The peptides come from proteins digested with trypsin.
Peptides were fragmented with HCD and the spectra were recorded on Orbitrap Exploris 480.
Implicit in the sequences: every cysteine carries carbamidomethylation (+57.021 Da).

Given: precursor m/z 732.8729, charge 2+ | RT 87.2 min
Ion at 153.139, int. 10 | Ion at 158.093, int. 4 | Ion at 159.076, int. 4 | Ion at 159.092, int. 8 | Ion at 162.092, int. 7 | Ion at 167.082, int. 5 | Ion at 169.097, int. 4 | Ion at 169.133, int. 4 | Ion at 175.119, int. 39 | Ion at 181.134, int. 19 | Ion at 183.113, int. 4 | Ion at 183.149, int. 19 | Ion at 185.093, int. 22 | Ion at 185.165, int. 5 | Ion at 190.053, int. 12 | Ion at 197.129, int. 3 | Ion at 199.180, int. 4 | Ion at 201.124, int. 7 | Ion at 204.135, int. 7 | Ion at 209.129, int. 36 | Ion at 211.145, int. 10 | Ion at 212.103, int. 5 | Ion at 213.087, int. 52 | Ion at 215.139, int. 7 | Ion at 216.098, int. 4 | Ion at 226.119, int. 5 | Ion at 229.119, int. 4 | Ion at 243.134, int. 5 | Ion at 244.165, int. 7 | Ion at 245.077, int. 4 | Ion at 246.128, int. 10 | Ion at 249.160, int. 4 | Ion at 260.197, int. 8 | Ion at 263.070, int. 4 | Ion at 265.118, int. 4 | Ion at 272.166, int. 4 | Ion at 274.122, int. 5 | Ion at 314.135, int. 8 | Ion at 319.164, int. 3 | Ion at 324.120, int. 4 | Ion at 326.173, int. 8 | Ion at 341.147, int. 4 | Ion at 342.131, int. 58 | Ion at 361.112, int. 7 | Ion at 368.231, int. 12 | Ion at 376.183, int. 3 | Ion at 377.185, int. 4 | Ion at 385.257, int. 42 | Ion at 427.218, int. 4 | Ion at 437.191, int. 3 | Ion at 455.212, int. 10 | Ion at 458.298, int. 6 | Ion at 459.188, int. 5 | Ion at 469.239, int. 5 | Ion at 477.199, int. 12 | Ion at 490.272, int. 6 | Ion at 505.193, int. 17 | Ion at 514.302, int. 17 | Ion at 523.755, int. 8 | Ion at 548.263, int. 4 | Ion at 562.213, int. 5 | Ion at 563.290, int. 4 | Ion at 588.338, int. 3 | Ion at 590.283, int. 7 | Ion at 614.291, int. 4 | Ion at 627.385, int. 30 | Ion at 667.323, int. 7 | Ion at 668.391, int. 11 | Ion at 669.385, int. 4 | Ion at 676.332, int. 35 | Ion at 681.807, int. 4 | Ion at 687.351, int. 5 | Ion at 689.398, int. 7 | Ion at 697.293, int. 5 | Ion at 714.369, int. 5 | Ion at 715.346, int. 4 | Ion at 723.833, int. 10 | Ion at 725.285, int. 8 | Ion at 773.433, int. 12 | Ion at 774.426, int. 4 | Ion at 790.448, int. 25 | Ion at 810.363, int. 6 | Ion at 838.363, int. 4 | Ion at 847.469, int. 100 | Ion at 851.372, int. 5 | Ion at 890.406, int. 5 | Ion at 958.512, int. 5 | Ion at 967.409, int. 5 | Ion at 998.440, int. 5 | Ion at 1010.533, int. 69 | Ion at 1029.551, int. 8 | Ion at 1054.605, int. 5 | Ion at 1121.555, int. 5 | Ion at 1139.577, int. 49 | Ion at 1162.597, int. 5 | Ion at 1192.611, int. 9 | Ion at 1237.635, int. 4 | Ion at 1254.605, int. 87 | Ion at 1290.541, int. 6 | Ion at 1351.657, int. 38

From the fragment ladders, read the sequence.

The neutral mass is 1463.731 Da for the 2+ precursor at m/z 732.8729.

Here is the y series, read from the C-terminus and starting from water plus a proton (19.018):
y1 175.119: +156.101 = R
y3 385.257: +210.138 = a gap that could be L/I + P
y4 514.302: +129.045 = E
y5 627.385: +113.083 = L/I
y6 790.448: +163.063 = Y
y7 847.469: +57.021 = G
y8 1010.533: +163.064 = Y
y9 1139.577: +129.044 = E
y10 1254.605: +115.028 = D
y11 1351.657: +97.052 = P
Last y ion to whole peptide (MH+): 113.08 = L/I

The b ions, taken from the N-terminus, build up from a proton (1.007):
b2 211.145: +210.138 = a gap that could be L/I + P
b3 326.173: +115.028 = D
b4 455.212: +129.039 = E
b ion 838.363: +383.151 = a gap, left open

Reading, N- to C-terminus: LPDEYGYLE(210.138 Da)R (unresolved stretches are given as masses). L stands for leucine or isoleucine, which have the same mass.

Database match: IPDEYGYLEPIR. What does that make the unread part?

PI weighs 210.137, for the gap of 210.138.
Calculated mass 1463.730 Da; observed 1463.731 Da.

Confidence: 99%
Matched peaks: {"y1-17": 158.093, "y1": 175.119, "a2": 183.149, "internal PD-28": 185.093, "b2": 211.145, "internal PD": 213.087, "internal LE-28": 215.139, "internal LE": 243.134, "internal DE": 245.077, "internal PDE-18": 324.120, "b3": 326.173, "internal PDE": 342.131, "y3-17": 368.231, "y3": 385.257, "a4": 427.218, "b4": 455.212, "internal PDEY": 505.193, "y4": 514.302, "internal PDEYG": 562.213, "y5": 627.385, "y11-18^2+": 667.323, "y11^2+": 676.332, "internal PDEYGY": 725.285, "y6": 790.448, "b7": 838.363, "y7": 847.469, "y8": 1010.533, "y9": 1139.577, "y10": 1254.605, "y11": 1351.657}